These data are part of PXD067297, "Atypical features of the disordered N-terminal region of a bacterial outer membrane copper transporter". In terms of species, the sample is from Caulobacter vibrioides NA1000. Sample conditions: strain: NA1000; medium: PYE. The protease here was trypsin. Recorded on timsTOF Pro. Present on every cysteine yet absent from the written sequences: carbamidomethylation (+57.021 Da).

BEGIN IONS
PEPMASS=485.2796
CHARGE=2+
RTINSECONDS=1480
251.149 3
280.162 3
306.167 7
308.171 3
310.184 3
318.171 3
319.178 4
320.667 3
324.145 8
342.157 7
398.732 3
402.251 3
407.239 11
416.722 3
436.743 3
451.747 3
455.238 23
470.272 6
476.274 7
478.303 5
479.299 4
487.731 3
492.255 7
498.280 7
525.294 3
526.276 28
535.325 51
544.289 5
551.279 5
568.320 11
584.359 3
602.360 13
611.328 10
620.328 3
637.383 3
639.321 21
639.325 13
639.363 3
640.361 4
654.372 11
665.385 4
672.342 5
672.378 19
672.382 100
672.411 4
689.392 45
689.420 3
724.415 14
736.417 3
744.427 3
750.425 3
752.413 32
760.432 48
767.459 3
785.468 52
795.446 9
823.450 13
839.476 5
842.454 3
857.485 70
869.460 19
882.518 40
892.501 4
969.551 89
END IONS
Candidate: SPIHGFLAK
Probability correct: 99%
Other possibilities: none
Elemental formula: C46H72N12O11 | Error: +0.3 ppm | Intensity explained: 52% | Cleavages seen: 8 of 8 | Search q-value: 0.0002 | Protein's organism: Caulobacter vibrioides | Residues the ladder does not order: none
Ions assigned:
ion	m/z
y4	478.303
y5	535.325
y6	672.382
y7	785.468
y8	882.518
b5	492.255
b6	639.325
b7	752.413
b8	823.450
b3-18	280.162
a6	611.328
a7	724.415
precursor-18^2	476.274
precursor	969.551
internal IHG	308.171
internal HGF	342.157
internal IHGF	455.238